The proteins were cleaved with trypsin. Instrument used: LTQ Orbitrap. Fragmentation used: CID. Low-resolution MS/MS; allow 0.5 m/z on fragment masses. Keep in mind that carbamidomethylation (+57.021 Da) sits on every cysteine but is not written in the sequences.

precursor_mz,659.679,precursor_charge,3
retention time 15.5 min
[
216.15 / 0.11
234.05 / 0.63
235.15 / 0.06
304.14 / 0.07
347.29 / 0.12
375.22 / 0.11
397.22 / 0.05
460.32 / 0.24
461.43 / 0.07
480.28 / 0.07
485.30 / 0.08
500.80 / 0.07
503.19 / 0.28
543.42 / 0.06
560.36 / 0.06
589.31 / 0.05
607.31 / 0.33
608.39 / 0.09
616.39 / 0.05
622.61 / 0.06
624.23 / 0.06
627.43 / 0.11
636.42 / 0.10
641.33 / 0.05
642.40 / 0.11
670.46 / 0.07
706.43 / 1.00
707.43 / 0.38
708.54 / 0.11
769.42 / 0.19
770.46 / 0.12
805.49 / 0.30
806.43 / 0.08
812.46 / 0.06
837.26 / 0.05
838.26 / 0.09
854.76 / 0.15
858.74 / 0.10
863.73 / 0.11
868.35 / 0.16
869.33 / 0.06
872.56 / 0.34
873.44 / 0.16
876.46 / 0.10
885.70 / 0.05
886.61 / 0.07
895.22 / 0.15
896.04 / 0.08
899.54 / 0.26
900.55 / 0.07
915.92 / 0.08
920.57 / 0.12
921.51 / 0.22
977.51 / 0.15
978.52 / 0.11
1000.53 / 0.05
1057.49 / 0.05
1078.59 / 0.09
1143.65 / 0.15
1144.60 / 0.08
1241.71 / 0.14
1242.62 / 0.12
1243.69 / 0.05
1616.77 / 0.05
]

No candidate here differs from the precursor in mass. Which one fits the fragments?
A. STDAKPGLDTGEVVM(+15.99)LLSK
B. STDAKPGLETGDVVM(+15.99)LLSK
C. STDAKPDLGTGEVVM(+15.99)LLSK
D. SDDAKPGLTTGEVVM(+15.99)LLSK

STDAKPGLETGDVVM(+15.99)LLSK, option B.

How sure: 99%
Fragment matches: 216.15 y2-H2O; 234.05 y2; 304.14 b3; 347.29 y3; 375.22 b4; 460.32 y4; 461.43 y4 M+1; 480.28 y9-H2O^2; 485.30 b5-H2O; 500.80 b10^2; 503.19 b5; 589.31 y5-H2O; 607.31 y5; 608.39 y5 M+1; 627.43 b13-H2O^2; 636.42 b13^2; 706.43 y6; 707.43 y6 M+1; 805.49 y7; 806.43 y7 M+1; 863.73 b17-H2O^2; 872.56 b17^2; 895.22 y17^2; 899.54 b9; 900.55 b9 M+1; 915.92 b18^2; 920.57 y8; 977.51 y9; 978.52 y9 M+1; 1000.53 b10; 1057.49 b11; 1078.59 y10